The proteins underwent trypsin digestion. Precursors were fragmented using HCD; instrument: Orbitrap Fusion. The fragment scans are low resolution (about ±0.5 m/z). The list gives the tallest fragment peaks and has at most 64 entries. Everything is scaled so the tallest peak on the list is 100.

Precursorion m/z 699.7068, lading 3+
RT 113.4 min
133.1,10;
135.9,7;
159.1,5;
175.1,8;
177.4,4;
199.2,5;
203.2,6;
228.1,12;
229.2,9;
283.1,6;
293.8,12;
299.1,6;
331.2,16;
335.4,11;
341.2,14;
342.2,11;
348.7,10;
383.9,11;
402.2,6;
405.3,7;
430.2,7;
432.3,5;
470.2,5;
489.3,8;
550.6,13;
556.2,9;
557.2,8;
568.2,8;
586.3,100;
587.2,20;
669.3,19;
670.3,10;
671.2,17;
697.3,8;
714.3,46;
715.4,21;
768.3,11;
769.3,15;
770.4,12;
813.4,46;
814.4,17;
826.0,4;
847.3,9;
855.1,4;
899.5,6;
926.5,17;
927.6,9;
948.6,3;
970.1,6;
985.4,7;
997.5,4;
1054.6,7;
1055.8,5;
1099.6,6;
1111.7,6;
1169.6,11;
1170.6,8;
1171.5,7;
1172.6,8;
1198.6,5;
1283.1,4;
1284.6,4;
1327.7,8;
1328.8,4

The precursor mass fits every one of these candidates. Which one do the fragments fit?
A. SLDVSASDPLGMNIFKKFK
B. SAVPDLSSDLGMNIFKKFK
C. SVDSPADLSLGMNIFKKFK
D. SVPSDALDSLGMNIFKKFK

Answer B: SAVPDLSSDLGMNIFKKFK. Matched b and y ions per candidate: 8 for A, 14 for B, 8 for C and 9 for D.

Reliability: 0.99
Matched peaks: 159.1 is b2, 405.3 is y3-NH3, 470.2 is b5, 550.6 is y4, 671.2 is y11²⁺, 697.3 is y5, 714.3 is y12²⁺, 970.1 is y17²⁺, 985.4 is b10